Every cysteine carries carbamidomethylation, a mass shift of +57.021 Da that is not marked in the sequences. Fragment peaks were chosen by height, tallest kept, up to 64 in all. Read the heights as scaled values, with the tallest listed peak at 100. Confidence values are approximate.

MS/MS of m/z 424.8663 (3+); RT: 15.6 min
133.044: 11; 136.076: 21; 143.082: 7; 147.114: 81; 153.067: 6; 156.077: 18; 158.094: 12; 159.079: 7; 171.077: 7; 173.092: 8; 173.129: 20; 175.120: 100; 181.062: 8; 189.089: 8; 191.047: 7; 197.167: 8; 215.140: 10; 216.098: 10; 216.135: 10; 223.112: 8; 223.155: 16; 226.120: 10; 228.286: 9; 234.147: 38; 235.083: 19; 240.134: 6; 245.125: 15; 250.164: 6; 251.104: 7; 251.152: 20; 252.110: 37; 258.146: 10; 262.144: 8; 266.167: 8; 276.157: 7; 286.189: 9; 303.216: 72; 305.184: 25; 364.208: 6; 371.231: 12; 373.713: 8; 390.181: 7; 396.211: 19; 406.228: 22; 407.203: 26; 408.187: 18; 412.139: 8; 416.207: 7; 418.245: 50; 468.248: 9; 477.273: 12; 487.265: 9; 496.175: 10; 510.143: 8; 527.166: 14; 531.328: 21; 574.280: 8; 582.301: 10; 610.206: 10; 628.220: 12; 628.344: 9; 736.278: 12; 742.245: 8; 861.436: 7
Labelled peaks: imm C(cam) = 133.044 | y1-NH3+ = 158.094 | y1+ = 175.120 | internal-TN = 216.098 | b2-NH3+ = 235.083 | b2+ = 252.110 | y4++ = 266.167 | y2-NH3+ = 286.189 | y2+ = 303.216 | y6++ = 373.713 | b3+ = 412.139 | y3+ = 418.245 | b4-NH3+ = 510.143 | b4+ = 527.166 | y4+ = 531.328 | b5-H2O+ = 610.206 | b5+ = 628.220 | y5-NH3+ = 628.344 | b6+ = 742.245 | y7+ = 861.436
Likeliest peptide: NHCDTNLDKR
Match confidence: 99%
Modifications: only the fixed ones; Precursor mass error: +7.4 ppm; Intensity explained: 42%; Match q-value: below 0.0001; From protein: Uncharacterized protein (A0A8R1WHV7); Residues: 730-739; Protein's organism: Bombyx mori; Order taken from the database: N1-H2

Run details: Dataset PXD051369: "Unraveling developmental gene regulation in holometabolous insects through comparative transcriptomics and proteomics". Sampled organism(s): Bombyx mori. Conditions of this sample: material: whole animal; time: egg, freshly laid (white); stage: egg. The digest was prepared with trypsin. Mass spectrometer: Orbitrap Exploris 480. Fragmentation method: HCD.